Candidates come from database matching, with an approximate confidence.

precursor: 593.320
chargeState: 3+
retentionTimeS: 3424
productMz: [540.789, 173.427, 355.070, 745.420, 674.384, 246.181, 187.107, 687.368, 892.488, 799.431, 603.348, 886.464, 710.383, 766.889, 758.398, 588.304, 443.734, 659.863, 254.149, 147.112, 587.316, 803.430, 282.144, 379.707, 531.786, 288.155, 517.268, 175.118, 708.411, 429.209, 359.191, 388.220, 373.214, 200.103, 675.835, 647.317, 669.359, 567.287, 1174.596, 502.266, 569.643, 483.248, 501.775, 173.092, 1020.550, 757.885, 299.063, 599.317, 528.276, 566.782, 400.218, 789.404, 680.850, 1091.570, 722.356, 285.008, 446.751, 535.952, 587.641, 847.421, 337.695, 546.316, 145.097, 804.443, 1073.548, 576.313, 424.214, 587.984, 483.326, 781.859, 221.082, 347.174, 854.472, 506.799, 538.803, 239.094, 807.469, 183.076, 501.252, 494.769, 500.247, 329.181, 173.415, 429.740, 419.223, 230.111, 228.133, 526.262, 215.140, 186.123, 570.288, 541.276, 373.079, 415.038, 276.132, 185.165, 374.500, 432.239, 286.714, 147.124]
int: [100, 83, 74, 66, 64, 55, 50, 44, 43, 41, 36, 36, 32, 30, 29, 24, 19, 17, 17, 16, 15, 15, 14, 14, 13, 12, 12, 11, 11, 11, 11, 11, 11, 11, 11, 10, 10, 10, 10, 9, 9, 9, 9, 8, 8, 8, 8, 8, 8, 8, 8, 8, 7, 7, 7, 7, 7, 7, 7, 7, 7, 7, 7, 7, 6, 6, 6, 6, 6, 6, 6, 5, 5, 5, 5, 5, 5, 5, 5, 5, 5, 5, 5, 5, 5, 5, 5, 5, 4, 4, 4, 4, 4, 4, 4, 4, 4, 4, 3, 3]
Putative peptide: ATK(cm)TGAVAQFAAGGKDVK [75%]
Neutral mass: 1776.938 Da
Fragment assignments: 745.420 (y8), 674.384 (y7), 246.181 (y2), 687.368 (b7), 892.488 (y9), 603.348 (y6), 886.464 (b9), 710.383 (y15++), 766.889 (b16++), 758.398 (b8), 588.304 (b6), 443.734 (b9++), 659.863 (y14++), 147.112 (y1), 587.316 (precursor-H2O+++), 803.430 (y16++), 379.707 (b8++), 288.155 (int TK(cm)), 517.268 (b5), 359.191 (b3), 373.214 (y8++), 200.103 (int AQ), 669.359 (b7-H2O), 502.266 (y10-NH3++), 569.643 (y17+++), 501.775 (y10-H2O++), 173.092 (b2), 1020.550 (y10), 757.885 (b16-H2O++), 400.218 (int GKDV), 1091.570 (y11), 446.751 (y9++), 587.641 (precursor-NH3+++), 337.695 (y7++), 546.316 (y5), 145.097 (a2), 347.174 (int AQF), 329.181 (y7-NH3++), 228.133 (int GAV), 186.123 (int GK), 570.288 (b6-H2O), 276.132 (int QF)

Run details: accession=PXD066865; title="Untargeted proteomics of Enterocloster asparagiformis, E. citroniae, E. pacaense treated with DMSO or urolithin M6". The sample: material: cell lysate; treatment: vehicle (DMSO); time: 4 h. Protease: trypsin. Recorded on Orbitrap Fusion.